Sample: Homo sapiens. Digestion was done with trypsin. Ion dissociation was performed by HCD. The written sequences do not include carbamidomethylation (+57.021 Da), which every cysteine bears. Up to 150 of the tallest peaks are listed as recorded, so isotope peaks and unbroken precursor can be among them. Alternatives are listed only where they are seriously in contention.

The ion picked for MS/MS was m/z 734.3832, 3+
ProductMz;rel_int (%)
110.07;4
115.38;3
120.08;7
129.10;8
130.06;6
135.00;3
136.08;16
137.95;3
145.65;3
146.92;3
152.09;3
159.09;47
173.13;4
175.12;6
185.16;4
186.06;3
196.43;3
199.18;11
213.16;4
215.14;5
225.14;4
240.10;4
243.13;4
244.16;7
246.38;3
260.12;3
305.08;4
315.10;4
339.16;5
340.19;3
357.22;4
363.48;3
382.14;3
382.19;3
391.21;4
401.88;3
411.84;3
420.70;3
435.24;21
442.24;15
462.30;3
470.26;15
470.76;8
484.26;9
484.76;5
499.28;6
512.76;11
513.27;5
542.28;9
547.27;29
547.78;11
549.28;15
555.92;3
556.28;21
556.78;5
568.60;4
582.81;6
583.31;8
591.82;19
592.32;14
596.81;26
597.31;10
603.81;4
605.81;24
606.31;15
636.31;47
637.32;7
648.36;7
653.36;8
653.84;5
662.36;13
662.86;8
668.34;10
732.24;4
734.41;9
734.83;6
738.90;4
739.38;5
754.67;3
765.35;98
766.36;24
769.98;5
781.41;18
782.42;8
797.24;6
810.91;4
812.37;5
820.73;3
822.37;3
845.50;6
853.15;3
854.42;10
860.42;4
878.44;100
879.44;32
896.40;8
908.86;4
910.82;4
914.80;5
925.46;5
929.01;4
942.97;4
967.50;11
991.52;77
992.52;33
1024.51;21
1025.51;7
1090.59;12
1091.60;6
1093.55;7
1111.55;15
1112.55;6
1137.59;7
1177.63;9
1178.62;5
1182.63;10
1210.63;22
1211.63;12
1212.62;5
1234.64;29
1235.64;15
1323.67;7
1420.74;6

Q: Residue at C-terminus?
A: Arginine, i.e. R.

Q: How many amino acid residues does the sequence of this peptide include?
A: The peptide has 18 residues.

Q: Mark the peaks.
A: 175.12 (y1 +R), 435.24 (y3 +PY), 549.28 (y4 +N), 636.31 (y5 +S), 765.35 (y6 +E), 878.44 (y7 +L), 991.52 (y8 +L), 1090.59 (y9 +V), 1177.63 (y10 +S), 1234.64 (y11 +G), 1420.74 (y12 +W), 442.24 (b3 +[+42.0106]-RKD), 668.34 (b5 +PE), 781.41 (b6 +L), 391.21 (b6 2+), 967.50 (b7 +W), 484.26 (b7 2+), 1024.51 (b8 +G), 512.76 (b8 2+), 1111.55 (b9 +S), 556.28 (b9 2+), 1210.63 (b10 +V), 605.81 (b10 2+), 662.36 (b11 2+ +L), 860.42 (y7-H2O), 1093.55 (b9-H2O), 547.27 (b9-H2O 2+), 596.81 (b10-H2O 2+), 653.36 (b11-H2O 2+), 653.84 (b11-NH3 2+), 1182.63 (a10), 215.14 (internal EL-CO), 243.13 (internal EL), 340.19 (internal PEL), 136.08 (imm. Y), 159.09 (imm. W), 484.76 (b7 2+ isotope), 547.78 (b9-H2O 2+ isotope), 556.78 (b9 2+ isotope), 597.31 (b10-H2O 2+ isotope), 606.31 (b10 2+ isotope), 637.32 (y5 isotope), 662.86 (b11 2+ isotope), 766.36 (y6 isotope), 782.42 (b6 isotope), 879.44 (y7 isotope), 992.52 (y8 isotope), 1025.51 (b8 isotope), 1091.60 (y9 isotope), 1112.55 (b9 isotope), 1178.62 (y10 isotope), 1211.63 (b10 isotope), 1212.62 (b10 2nd isotope), 1235.64 (y11 isotope)

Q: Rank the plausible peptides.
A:
1) [+42.0106]-RKDPELWGSVLLESNPYR (98%)